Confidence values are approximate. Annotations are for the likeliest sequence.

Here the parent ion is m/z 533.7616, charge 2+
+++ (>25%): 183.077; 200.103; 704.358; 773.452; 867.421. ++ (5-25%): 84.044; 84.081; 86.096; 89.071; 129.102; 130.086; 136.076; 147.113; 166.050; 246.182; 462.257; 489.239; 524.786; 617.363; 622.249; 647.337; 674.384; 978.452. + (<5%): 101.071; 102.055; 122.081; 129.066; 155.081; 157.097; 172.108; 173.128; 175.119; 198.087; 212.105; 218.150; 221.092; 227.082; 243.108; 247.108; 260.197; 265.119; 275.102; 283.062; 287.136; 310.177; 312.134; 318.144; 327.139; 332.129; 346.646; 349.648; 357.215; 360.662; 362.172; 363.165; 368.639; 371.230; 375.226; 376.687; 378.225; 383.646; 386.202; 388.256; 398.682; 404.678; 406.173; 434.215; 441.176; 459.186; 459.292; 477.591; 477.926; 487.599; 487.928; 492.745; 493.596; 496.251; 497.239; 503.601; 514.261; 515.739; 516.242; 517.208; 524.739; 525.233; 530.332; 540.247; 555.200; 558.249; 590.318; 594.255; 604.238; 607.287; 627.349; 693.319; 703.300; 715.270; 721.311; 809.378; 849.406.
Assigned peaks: 84.044 immonium E-H2O | 84.081 immonium K-NH3 | 101.071 immonium Q | 102.055 immonium E | 129.102 y1-H2O | 130.086 y1-NH3 | 136.076 immonium Y | 147.113 y1 | 172.108 a2 | 183.077 b2-NH3 | 200.103 b2 | 221.092 internal-YG | 243.108 internal-GGQ | 246.182 y2 | 357.215 y3-H2O | 363.165 b3 | 375.226 y3 | 406.173 internal-QYGG | 434.215 y8++ | 462.257 y4 | 489.239 y9-H2O++ | 590.318 y5 | 647.337 y6 | 704.358 y7 | 849.406 y8-H2O | 867.421 y8 | 978.452 y9-NH3
Putative peptide: AQYGGQSEVK
Match probability: 0.99
Mass error: -0.4 ppm
Intensity explained: 60%
Protein match: Plastid-lipid-associated protein 8 (KIW84_060874, A0A9D4W436)

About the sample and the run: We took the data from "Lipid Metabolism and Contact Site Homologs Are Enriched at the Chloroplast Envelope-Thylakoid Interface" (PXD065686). Sampled organism(s): Lathyrus oleraceus. Experimental condition: material: chloroplast membrane fraction; extract: sucrose gradient membrane fraction, in-gel tryptic digest. Digestion enzyme: trypsin. The measurements were made on Orbitrap Eclipse.